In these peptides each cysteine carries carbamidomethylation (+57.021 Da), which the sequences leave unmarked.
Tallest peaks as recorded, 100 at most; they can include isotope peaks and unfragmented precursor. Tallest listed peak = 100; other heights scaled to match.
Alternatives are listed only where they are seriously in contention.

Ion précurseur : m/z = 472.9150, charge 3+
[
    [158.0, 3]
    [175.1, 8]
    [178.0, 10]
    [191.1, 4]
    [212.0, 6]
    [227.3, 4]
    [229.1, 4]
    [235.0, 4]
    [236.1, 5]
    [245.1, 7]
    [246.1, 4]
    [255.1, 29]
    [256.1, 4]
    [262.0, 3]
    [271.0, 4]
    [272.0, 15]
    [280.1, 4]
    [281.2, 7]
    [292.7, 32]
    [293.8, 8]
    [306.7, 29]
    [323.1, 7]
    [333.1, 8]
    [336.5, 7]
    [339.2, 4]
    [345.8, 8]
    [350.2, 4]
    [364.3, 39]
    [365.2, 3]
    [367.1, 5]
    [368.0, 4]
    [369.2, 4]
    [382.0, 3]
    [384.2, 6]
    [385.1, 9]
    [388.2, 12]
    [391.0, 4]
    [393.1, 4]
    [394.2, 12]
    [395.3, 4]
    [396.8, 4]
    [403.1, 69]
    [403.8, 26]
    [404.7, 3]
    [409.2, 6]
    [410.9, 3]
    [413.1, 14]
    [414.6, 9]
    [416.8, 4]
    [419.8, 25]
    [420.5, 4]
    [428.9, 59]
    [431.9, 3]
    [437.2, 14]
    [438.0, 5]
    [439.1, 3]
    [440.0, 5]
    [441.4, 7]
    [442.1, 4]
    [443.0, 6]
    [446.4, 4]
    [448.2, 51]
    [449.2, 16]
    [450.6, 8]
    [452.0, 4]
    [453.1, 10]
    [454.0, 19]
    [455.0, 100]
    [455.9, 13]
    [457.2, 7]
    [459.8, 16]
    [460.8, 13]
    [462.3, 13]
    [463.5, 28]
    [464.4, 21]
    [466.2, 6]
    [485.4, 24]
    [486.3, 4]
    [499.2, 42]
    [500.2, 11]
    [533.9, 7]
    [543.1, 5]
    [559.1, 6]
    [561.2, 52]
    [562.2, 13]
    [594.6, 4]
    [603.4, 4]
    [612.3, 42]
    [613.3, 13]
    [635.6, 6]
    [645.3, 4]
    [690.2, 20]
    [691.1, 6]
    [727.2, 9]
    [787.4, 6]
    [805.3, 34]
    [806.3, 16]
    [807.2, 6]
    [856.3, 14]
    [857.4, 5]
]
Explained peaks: 229.1 (y2-NH3+) | 271.0 (b2+) | 306.7 (b5++) | 333.1 (y3+) | 364.3 (b6++) | 394.2 (y7-H2O++) | 403.1 (y7++) | 419.8 (b7-H2O++) | 428.9 (b7++) | 448.2 (y4+) | 449.2 (y4+ M+1) | 459.8 (y8++) | 485.4 (b8++) | 499.2 (b4+) | 500.2 (b4+ M+1) | 561.2 (y5+) | 562.2 (y5+ M+1) | 612.3 (b5+) | 613.3 (b5+ M+1) | 690.2 (y6+) | 691.1 (y6+ M+1) | 727.2 (b6+) | 805.3 (y7+) | 806.3 (y7+ M+1) | 856.3 (b7+) | 857.4 (b7+ M+1)
Assignment: NRDLLDEIDSVK
Reliability: confident, 99%
Mods: none | Calculated mass: 1415.7256 Da | Share of listed intensity explained: 49% | Cleavages seen: 7 of 11 | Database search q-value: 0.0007 | Protein: Uncharacterized protein (A0A220K8M7) | Location: 64-75 | Precursor neutral mass: 1415.723 Da | Stretches of unproven order: N1-R2, D3-L4, S10-K12

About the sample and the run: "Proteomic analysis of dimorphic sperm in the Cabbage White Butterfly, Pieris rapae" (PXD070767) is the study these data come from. This one is from Pieris rapae rapae. The sample: health: wild-caught adult male. Protease: trypsin. For these measurements the instrument was Orbitrap Fusion Lumos and fragmentation was done by CID. The fragment scans are low resolution (about ±0.5 m/z).